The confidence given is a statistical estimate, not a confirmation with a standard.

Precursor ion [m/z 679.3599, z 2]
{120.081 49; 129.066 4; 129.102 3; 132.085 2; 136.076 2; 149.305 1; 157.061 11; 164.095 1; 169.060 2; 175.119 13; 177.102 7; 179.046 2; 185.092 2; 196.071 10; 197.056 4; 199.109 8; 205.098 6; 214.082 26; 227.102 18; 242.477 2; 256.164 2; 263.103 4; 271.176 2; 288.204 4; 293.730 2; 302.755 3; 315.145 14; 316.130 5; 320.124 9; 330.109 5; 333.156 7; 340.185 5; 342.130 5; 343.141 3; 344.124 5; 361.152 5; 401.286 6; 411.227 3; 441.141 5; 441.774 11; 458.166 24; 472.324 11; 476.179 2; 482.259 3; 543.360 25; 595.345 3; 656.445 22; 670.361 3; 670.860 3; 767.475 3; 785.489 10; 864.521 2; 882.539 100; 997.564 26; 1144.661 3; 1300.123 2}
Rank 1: (+27.99)-QGFDPEIAALIR (prob. 70%)
Peak labels:
- 120.081: Imm-F
- 129.066: a1
- 157.061: b1
- 175.119: y1
- 177.102: GF-CO internal
- 196.071: b2-H2O
- 197.056: b2-NH3
- 199.109: PE-CO internal
- 205.098: GF internal
- 214.082: b2
- 227.102: PE internal
- 256.164: IAA internal
- 263.103: FD internal
- 271.176: y2-NH3
- 288.204: y2
- 320.124: GFD internal
- 333.156: a3
- 340.185: PEI internal
- 342.130: DPE internal
- 343.141: b3-H2O
- 344.124: b3-NH3
- 361.152: b3
- 401.286: y3
- 441.774: y8++
- 458.166: b4-H2O
- 472.324: y4
- 476.179: b4
- 482.259: PEIAA internal
- 543.360: y5
- 595.345: PEIAAL internal
- 656.445: y6
- 767.475: y7-H2O
- 785.489: y7
- 864.521: y8-H2O
- 882.539: y8
- 997.564: y9

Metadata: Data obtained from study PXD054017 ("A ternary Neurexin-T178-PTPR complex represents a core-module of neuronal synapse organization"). Species in the dataset: Mus musculus and Rattus norvegicus. Digestion protease: trypsin.